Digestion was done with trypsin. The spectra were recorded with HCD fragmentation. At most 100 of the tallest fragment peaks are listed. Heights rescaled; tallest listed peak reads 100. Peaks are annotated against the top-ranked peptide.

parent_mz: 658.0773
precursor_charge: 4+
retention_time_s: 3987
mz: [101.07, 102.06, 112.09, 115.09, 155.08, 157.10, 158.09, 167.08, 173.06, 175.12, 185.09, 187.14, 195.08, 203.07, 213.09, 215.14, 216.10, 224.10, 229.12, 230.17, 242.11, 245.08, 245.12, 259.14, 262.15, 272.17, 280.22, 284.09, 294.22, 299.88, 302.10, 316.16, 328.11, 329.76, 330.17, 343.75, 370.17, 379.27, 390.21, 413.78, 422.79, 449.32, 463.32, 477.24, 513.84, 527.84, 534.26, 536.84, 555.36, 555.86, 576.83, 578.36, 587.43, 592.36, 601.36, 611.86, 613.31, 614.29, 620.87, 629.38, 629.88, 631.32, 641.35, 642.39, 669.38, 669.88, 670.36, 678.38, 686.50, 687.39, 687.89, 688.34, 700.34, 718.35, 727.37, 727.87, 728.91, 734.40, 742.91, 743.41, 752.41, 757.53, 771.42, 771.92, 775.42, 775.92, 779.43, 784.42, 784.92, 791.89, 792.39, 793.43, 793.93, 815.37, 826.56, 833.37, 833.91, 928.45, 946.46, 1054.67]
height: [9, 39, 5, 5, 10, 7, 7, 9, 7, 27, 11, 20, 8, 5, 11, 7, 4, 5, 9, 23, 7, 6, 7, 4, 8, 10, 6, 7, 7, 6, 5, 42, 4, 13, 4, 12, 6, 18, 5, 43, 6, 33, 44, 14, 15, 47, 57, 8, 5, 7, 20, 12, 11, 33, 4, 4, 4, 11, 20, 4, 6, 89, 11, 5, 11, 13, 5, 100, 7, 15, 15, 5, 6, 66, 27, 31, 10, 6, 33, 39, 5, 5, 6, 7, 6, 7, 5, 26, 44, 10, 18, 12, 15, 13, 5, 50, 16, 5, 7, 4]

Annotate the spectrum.
y1 +R 175.12 | y2 +S 262.15 | y3 +Q 390.21 | y4 +S 477.24 | y5 +G 534.26 | y6 +P 631.32 | y6(2+) 316.16 | y7 +S 718.35 | y8 +D 833.37 | y9 +L 946.46 | b1 +[TMT6plex]-K[TMT6plex] 587.43 | b1(2+) 294.22 | b2 +V 686.50 | b2(2+) 343.75 | b3 +A 757.53 | b3(2+) 379.27 | b6(2+) +S[Phospho]VE 576.83 | b7(2+) +E 641.35 | b9(2+) +GD 727.37 | b10(2+) +E 791.89 | y1-NH3 158.09 | y2-NH3 245.12 | y6-H2O 613.31 | y6-NH3 614.29 | y7-H2O 700.34 | y8-H2O 815.37 | y9-H2O 928.45 | b4-H3PO4 826.56 | b4-H3PO4(2+) 413.78 | b5-H3PO4(2+) 463.32 | b6-H3PO4 1054.67 | b6-H3PO4(2+) 527.84 | b7-H3PO4(2+) 592.36 | b8-H3PO4(2+) 620.87 | b9-H3PO4(2+) 678.38 | b10-H3PO4(2+) 742.91 | b11-H3PO4(2+) 793.43 | internal-PG 155.08 | internal-SP-CO 157.10 | internal-SP-H2O 167.08 | internal-GD 173.06 | internal-SP 185.09 | internal-TL-CO 187.14 | internal-DS 203.07 | internal-TL 215.14 | internal-SQ 216.10 | internal-SPG-H2O 224.10 | internal-VE 229.12 | internal-SPG 242.11 | internal-DE 245.08 | internal-EGD-H2O 284.09 | internal-EGD 302.10 | internal-TLD 330.17 | internal-PGSQ 370.17 | Imm-Q 101.07 | Imm-E 102.06 | Imm-R-NH3 112.09 | whole tag 230.17 | b9(2+)+i 727.87 | b10-H3PO4(2+)+i 743.41 | b10(2+)+i 792.39 | b11-H3PO4(2+)+i 793.93

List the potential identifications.
1) [TMT6plex]-K[TMT6plex]VAS[Phospho]VEEGDETLDSPGSQSR | confident

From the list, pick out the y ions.
y1, y2, y3, y4, y5, y6, y7, y8 and y9.

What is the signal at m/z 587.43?
The peak at m/z 587.43 is the ion b1, which here means the first residue (K), charge 1+.